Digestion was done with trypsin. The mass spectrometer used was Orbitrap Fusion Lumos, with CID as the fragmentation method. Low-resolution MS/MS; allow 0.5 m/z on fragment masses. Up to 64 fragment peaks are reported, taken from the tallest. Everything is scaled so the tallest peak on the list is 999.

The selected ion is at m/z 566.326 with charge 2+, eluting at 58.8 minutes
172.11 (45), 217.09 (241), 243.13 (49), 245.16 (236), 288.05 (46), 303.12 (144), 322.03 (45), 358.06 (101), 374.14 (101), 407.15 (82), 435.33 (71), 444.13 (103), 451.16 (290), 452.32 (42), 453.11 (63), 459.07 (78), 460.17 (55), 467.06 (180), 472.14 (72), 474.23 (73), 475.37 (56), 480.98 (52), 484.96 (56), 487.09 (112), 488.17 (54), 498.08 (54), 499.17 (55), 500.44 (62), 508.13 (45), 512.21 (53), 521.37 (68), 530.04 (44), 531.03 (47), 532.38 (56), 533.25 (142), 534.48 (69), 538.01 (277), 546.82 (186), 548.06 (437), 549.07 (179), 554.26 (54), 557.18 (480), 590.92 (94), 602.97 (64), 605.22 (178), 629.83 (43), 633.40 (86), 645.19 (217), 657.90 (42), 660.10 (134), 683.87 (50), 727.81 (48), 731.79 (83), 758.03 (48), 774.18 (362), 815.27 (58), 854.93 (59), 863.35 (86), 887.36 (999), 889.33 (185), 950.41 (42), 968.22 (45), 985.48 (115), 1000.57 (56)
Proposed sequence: MIINGETLIK
Chance of being right: 99%
Modifications: none; Molecular formula: C50H90N12O15S; Bond coverage: 6 of 9; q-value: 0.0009; Precursor neutral mass: 1130.637 Da; Residues whose order the peaks leave open: G5-E6, T7-I9
Labelled peaks: 887.36 = y8 | 557.18 = precursor-18^2 | 774.18 = y7 | 217.09 = a2 | 245.16 = b2 | 660.10 = y6 | 985.48 = b9 | 444.13 = a4 or y8^2 | 358.06 = b3 | 474.23 = y4 | 472.14 = b4 | 1000.57 = y9 | 512.21 = b5-17 | 243.13 = y2-17